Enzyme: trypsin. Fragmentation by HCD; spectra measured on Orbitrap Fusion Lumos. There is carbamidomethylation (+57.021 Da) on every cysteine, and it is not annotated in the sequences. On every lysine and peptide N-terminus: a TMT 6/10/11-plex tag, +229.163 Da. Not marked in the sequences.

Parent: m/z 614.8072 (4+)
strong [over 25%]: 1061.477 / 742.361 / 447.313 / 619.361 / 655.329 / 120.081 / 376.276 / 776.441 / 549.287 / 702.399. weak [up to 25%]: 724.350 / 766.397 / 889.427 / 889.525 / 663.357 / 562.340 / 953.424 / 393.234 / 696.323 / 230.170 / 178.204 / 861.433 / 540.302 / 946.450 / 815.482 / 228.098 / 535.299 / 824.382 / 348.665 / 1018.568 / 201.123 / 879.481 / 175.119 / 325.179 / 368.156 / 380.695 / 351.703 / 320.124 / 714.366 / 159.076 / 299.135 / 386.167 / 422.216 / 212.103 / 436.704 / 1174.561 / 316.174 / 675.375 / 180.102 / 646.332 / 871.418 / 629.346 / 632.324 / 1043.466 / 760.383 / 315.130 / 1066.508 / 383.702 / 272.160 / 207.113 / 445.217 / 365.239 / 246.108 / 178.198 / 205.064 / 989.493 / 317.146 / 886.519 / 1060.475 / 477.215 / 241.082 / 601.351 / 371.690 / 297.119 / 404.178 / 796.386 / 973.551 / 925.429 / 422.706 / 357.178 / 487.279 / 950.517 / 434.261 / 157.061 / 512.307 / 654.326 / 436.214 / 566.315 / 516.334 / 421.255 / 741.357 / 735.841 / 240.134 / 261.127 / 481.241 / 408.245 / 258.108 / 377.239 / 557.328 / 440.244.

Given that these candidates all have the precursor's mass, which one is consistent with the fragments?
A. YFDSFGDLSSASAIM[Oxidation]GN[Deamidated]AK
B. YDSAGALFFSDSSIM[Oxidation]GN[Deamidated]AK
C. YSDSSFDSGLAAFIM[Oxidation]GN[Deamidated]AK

Final answer: A, YFDSFGDLSSASAIM[Oxidation]GN[Deamidated]AK. The number of matched b and y ions is 17 for A, 9 for B and 10 for C.

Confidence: very strong, 99%
Interpreted peaks:
  120.081 F immonium
  159.076 internal SA
  201.123 internal LS
  205.064 internal M[Oxidation]G
  228.098 internal SSA-H2O
  230.170 intact tag
  246.108 internal SSA
  261.127 internal IM[Oxidation]
  272.160 internal SAI
  317.146 internal SASA
  320.124 internal FGD
  351.703 y5-CH4SO(2+)
  365.239 a1
  376.276 y1
  383.702 y5(2+)
  393.234 b1
  408.245 y6-CH4SO(2+)
  440.244 y6(2+)
  447.313 y2
  512.307 a2
  540.302 b2
  562.340 y3
  601.351 y4-H2O
  619.361 y4
  655.329 b3
  702.399 y5-CH4SO
  714.366 a4
  724.350 b4-H2O
  742.361 b4
  766.397 y5
  815.482 y6-CH4SO
  861.433 a5
  871.418 b5-H2O
  879.481 y6
  886.519 y7-CH4SO
  889.427 b5
  946.450 b6
  950.517 y7
  973.551 y8-CH4SO
  1043.466 b7-H2O
  1061.477 b7
  1174.561 b8